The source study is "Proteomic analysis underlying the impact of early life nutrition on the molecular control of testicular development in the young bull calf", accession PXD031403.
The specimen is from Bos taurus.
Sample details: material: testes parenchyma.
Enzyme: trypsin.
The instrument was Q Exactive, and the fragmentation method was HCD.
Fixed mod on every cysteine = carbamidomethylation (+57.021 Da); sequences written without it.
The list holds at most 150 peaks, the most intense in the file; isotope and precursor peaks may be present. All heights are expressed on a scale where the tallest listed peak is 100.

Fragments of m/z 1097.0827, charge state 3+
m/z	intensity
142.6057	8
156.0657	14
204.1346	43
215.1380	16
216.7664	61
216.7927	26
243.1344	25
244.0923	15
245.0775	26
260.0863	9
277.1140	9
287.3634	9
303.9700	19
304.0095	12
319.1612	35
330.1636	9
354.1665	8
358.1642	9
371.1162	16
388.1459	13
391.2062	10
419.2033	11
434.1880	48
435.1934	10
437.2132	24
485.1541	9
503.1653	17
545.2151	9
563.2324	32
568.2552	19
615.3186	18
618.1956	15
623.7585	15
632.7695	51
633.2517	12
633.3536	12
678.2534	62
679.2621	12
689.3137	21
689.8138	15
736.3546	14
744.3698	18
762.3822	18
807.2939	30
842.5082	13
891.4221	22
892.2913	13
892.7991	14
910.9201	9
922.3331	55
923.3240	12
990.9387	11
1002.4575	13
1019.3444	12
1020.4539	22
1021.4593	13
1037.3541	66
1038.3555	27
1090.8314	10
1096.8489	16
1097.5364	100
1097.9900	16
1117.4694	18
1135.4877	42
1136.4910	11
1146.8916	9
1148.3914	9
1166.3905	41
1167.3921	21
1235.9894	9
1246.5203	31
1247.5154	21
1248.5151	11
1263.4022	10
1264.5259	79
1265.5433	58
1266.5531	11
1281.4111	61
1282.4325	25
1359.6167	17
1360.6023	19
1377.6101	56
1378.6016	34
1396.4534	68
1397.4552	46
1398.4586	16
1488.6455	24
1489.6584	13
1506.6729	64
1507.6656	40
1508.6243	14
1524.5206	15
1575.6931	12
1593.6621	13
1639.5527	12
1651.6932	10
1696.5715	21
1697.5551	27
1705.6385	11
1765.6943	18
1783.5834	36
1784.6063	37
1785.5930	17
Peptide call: ELGHPVEEEDELESGDQDDEDDEDEDDGK 0.99
Mods: none
Molecular formula: C129H189N33O68
Calculated mass: 3288.2346 Da
Precursor error: -2.5 ppm
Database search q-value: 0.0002
Protein match: General vesicular transport factor p115 (USO1, P41541)
Peak assignments: 204.1346 [y2], 215.1380 [a2], 243.1344 [b2], 244.0923 [int DQ], 245.0775 [int ED], 260.0863 [int SGD], 319.1612 [y3], 330.1636 [int LES], 388.1459 [int SGDQ], 391.2062 [int GHPV], 419.2033 [b4-H2O], 434.1880 [y4], 435.1934 [y4 13C], 437.2132 [b4], 503.1653 [int EEED], 545.2151 [y5-H2O], 563.2324 [y5], 568.2552 [b10^2+], 615.3186 [b6-H2O], 623.7585 [b11-H2O^2+], 632.7695 [b11^2+], 678.2534 [y6], 679.2621 [y6 13C], 689.3137 [b12^2+], 689.8138 [b12^2+ 13C], 744.3698 [b7-H2O], 762.3822 [b7], 807.2939 [y7], 891.4221 [b8], 892.2913 [y16^2+], 892.7991 [y16^2+ 13C], 922.3331 [y8], 1002.4575 [b9-H2O], 1019.3444 [y9-H2O], 1020.4539 [b9], 1021.4593 [b9 13C], 1037.3541 [y9], 1038.3555 [y9 13C], 1117.4694 [b10-H2O], 1135.4877 [b10], 1136.4910 [b10 13C], 1148.3914 [y10-H2O], 1166.3905 [y10], 1167.3921 [y10 13C], 1246.5203 [b11-H2O], 1247.5154 [b11-H2O 13C], 1248.5151 [b11-H2O 13C2], 1263.4022 [y11-H2O], 1264.5259 [b11], 1281.4111 [y11], 1359.6167 [b12-H2O], 1377.6101 [b12], 1378.6016 [b12 13C], 1396.4534 [y12], 1397.4552 [y12 13C], 1398.4586 [y12 13C2], 1488.6455 [b13-H2O], 1489.6584 [b13-H2O 13C], 1506.6729 [b13], 1507.6656 [b13 13C], 1524.5206 [y13], 1575.6931 [b14-H2O], 1593.6621 [b14], 1639.5527 [y14], 1696.5715 [y15], 1783.5834 [y16]